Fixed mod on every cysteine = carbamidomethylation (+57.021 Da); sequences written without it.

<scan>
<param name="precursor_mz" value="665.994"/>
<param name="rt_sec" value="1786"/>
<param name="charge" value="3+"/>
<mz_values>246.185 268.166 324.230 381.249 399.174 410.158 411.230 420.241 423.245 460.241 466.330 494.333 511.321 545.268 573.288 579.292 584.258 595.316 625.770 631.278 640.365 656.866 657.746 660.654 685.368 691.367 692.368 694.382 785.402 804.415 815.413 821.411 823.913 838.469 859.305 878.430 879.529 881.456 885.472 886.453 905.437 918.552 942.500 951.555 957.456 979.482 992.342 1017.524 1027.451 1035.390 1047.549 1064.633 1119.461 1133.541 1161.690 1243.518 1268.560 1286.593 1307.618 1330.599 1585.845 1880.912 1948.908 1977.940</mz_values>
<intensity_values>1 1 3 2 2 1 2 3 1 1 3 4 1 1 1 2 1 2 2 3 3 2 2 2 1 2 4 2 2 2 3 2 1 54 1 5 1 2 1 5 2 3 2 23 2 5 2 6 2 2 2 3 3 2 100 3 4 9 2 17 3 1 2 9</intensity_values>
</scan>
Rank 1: ELKLDESAMTGESDLMVK
Conf.: 90%
Monoisotopic mass: 1994.9540 Da
Share of listed intensity explained: 10%
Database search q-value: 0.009
Precursor neutral mass: 1994.960 Da
Fragment matches:
ion	m/z
y2	246.185
y6	692.368
y7	821.411
y8	878.430
y9	979.482
b7	815.413
b8	886.453
b12-H2O	1286.593
Probable second peptide in the scan: AVPILPTEAPVPK (2+, m/z 666.40): b3 268.166, b4 381.249, b5 494.333, y6 640.365, y8 838.469, y9 951.555, y10 1064.633, y11 1161.690

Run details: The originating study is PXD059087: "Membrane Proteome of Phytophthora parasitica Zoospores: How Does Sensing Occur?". The analysed material came from Phytophthora nicotianae. The study asks which membrane proteins of Phytophthora parasitica zoospores could mediate environmental sensing, and whether they are polarized between flagella and cell body. Flagella and cell bodies were separated by vortexing, enriched for membrane proteins, gel-fractionated into bands and analysed by label-free LC-MS/MS in four biological replicates per fraction. Protease for the digest: trypsin. Acquisition was done on timsTOF Pro.